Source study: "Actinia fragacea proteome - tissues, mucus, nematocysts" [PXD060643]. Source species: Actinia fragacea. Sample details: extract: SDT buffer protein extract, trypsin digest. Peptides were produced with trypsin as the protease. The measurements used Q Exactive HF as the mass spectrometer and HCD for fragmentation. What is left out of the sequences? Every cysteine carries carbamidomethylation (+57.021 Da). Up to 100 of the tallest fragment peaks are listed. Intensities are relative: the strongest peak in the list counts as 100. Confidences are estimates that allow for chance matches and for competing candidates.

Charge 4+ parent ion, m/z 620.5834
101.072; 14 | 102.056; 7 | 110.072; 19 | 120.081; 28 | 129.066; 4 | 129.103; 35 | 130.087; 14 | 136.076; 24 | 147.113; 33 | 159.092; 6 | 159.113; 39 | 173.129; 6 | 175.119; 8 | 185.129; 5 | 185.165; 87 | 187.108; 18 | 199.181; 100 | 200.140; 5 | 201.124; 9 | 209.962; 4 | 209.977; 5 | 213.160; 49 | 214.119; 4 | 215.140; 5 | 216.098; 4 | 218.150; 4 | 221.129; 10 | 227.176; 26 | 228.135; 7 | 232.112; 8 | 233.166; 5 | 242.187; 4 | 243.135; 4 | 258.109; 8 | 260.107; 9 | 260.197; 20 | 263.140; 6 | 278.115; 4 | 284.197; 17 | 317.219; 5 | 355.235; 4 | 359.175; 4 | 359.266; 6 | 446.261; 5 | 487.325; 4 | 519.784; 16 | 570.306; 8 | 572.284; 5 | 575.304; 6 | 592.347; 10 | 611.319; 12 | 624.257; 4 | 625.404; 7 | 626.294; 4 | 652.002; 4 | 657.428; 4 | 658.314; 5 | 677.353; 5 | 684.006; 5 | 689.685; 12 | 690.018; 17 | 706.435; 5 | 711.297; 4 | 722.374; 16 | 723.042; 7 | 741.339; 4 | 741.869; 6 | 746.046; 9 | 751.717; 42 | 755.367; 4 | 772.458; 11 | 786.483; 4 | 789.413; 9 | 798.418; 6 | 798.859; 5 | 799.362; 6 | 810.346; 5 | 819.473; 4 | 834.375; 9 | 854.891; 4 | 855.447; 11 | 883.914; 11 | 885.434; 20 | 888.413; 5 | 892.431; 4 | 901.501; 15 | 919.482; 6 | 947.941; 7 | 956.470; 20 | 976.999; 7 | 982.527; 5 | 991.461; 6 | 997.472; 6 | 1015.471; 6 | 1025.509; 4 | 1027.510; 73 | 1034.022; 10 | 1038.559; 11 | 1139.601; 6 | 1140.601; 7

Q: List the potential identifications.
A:
1. IISVNDKNLEDVTHEDAVQVLK, firm, 99%

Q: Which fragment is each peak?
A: 147.113: y1 | 260.197: y2 | 359.266: y3 | 487.325: y4 | 657.428: y6 | 772.458: y7 | 901.501: y8 | 1038.559: y9 | 519.784: y9 2+ | 1139.601: y10 | 570.306: y10 2+ | 677.353: y12 2+ | 741.869: y13 2+ | 798.418: y14 2+ | 855.447: y15 2+ | 919.482: y16 2+ | 976.999: y17 2+ | 1034.022: y18 2+ | 689.685: y18 3+ | 751.717: y20 3+ | 789.413: y21 3+ | 227.176: b2 | 129.103: y1-H2O | 130.087: y1-NH3 | 242.187: y2-H2O | 1025.509: y18-NH3 2+ | 199.181: a2 | 101.072: imm(Q) | 102.056: imm(E) | 110.072: imm(H) | 690.018: y18 3+ iso1 | 1140.601: y10 iso1

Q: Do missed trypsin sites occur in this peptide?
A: Cleavage did not occur after K7; the total is 1.